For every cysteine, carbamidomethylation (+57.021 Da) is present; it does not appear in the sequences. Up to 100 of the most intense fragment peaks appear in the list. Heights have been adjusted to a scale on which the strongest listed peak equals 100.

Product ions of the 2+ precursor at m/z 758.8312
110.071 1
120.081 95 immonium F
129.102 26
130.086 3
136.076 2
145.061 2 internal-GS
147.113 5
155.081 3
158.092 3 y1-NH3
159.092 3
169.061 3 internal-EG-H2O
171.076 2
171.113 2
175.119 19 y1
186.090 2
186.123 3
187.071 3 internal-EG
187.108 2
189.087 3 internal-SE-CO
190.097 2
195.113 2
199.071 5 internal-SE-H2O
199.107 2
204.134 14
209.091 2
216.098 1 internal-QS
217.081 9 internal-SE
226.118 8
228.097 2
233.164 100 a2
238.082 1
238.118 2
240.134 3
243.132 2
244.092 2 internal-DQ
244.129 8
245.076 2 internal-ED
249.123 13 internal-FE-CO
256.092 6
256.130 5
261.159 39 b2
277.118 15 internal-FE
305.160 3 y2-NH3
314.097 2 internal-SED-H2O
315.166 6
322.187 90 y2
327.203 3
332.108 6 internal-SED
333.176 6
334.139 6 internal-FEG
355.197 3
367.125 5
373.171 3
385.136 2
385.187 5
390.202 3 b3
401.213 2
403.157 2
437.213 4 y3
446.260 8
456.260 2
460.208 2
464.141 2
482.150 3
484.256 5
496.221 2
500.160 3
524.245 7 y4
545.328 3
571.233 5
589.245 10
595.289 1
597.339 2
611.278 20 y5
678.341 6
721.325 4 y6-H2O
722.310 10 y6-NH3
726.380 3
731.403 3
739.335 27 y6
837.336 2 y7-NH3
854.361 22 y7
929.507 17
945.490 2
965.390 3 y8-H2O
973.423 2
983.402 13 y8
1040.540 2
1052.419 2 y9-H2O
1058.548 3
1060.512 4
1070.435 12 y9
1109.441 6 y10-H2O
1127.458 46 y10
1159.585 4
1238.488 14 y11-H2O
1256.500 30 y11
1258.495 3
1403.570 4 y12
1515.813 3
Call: LFEGSEDQSSDFR (confidence 0.99)
Chemical formula: C64H93N17O26
Calculated monoisotopic mass: 1515.6478 Da
Measured neutral mass: 1515.648 Da

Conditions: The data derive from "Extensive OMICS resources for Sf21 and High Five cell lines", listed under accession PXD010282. The study's record names Spodoptera frugiperda and Trichoplusia ni. Sample details: strain: Sf21; material: cells; extract: tryptic peptides, high pH reversed-phase prefractionated; method: MaxQuant Andromeda peak list, HCD FTMS. The peptides result from digestion with trypsin. Peaks come from MaxQuant's processed lists, in which most multiply charged fragments are given as 1+.